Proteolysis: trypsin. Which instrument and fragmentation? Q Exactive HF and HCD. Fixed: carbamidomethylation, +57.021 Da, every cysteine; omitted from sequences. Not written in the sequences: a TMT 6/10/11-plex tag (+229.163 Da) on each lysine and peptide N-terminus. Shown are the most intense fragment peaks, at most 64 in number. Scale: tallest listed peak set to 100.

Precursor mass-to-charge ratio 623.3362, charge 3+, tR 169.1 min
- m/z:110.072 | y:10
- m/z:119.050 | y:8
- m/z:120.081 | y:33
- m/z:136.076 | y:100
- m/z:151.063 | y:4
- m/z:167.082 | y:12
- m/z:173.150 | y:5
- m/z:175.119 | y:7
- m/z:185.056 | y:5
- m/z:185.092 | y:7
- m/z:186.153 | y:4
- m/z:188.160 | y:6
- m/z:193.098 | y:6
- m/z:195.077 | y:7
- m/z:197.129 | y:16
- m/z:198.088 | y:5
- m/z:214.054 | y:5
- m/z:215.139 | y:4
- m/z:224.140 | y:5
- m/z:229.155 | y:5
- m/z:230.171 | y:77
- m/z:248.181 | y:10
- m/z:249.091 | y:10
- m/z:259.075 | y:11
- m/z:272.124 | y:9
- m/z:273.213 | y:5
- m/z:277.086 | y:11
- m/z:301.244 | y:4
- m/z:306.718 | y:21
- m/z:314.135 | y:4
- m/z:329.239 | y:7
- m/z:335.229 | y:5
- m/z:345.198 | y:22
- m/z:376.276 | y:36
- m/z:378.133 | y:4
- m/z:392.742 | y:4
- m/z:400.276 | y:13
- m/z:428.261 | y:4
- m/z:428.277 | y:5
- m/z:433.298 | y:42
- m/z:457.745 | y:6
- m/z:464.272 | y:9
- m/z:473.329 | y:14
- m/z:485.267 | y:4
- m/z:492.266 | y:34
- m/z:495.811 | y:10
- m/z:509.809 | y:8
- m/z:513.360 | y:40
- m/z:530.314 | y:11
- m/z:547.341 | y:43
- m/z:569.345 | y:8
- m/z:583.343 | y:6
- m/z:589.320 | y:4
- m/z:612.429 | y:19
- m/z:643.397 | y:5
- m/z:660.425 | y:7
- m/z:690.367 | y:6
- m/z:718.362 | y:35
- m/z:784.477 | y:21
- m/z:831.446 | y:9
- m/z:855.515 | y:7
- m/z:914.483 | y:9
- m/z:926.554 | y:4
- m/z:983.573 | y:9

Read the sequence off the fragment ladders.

The neutral mass is 1866.987 Da for the 3+ precursor at m/z 623.3362.

y ladder as read from the C-terminus, with water plus a proton (19.018) as the base:
y1 376.276: +357.258 = K(+229.16)
y2 433.298: +57.022 = G
y3 547.341: +114.043 = N
y4 660.425: +113.084 = L/I
MH+ minus the last y ion: 1207.57 = unidentified residues

b ladder from the N-terminus, baseline proton = 1.007:
b1 345.198: +344.191 = D with the terminal +229.16
b2 492.266: +147.068 = F
b3 589.320: +97.054 = P
b4 718.362: +129.042 = E
b5 831.446: +113.084 = L/I

Joining the ladders at b 831.446 and y 660.425: 377.13 = unidentified residues

So far the sequence reads DFPEL<377.13>LNGK, with masses in place of the unread parts. I and L are not distinguished.

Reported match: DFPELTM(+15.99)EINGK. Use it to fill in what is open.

The gap of 377.13 is TM(+15.99)E, calculated 377.126.
The peptide's calculated mass is 1866.980 Da.

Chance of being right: 0.99
Ion assignments: 376.28 = y1, 433.30 = y2, 547.34 = y3, 660.43 = y4, 345.20 = b1, 492.27 = b2, 589.32 = b3, 718.36 = b4, 831.45 = b5, 530.31 = y3-NH3, 643.40 = y4-NH3, 914.48 = b6-H2O, 464.27 = a2, 690.37 = a4, 378.13 = int TM(+15.99)E, 120.08 = Imm-F, 230.17 = intact tag